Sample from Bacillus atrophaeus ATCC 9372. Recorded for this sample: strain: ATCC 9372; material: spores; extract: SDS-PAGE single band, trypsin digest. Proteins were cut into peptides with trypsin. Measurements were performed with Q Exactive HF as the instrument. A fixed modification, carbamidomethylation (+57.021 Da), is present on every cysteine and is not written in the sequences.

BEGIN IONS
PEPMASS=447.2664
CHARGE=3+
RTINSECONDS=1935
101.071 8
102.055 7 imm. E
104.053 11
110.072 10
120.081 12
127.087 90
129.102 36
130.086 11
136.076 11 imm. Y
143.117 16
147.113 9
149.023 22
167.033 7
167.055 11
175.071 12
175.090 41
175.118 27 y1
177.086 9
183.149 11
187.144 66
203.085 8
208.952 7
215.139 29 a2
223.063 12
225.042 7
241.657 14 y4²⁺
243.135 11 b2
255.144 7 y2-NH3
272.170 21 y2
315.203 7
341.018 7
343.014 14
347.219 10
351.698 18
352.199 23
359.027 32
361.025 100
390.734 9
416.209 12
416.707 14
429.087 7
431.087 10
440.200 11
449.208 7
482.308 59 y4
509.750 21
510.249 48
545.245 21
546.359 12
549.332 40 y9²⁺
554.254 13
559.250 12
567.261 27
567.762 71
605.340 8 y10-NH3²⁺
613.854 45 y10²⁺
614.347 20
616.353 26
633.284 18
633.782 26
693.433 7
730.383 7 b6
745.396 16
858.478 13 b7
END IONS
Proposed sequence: LEARPYKPLPR 99%
Modified residues: none; Monoisotopic mass: 1338.7772 Da; Error: +0.1 ppm; Bonds covered: 6 of 10; Observed mass: 1338.777 Da; Stretches of unproven order: A3-Y6, P8-L9